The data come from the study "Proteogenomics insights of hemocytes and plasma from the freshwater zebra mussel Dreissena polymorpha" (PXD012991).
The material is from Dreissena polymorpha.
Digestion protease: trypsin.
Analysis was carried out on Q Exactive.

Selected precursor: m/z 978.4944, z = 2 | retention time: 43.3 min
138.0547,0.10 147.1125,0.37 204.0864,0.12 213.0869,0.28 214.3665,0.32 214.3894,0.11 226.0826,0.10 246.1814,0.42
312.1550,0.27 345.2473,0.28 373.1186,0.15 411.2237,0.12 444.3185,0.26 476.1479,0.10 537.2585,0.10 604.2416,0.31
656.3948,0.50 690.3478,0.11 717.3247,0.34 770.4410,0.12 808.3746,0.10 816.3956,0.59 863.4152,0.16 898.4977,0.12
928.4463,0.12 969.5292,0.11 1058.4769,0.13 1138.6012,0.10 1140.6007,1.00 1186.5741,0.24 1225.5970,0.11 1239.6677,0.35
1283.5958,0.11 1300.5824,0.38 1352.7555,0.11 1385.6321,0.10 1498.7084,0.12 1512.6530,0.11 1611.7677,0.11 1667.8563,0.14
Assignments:
- y1, 147.1125
- y2, 246.1814
- y3, 345.2473
- y4, 444.3185
- y6, 656.3948
- y7, 770.4410
- y8, 898.4977
- y9, 969.5292
- y11, 1140.6007
- y12, 1239.6677
- y13, 1352.7555
- y16, 1667.8563
- b5, 604.2416
- b6, 717.3247
- b7, 816.3956
- b10, 1058.4769
- b11, 1186.5741
- b12, 1300.5824
- b14, 1512.6530
- b15, 1611.7677
- PD internal, 213.0869
- PDV internal, 312.1550
- PDVV internal, 411.2237
- C[Carbamidomethyl]AED internal, 476.1479
Rank 1: KC[Carbamidomethyl]AEDLVGNAQNPDVVVK (prob. 99%)
Calculated mass: 1954.9782 Da
Bonds covered: 12 of 17
Organism: Dreissena polymorpha
Precursor neutral mass: 1954.974 Da
Order taken from the database: K1-C2, A3-D5, G8-N9, P13-D14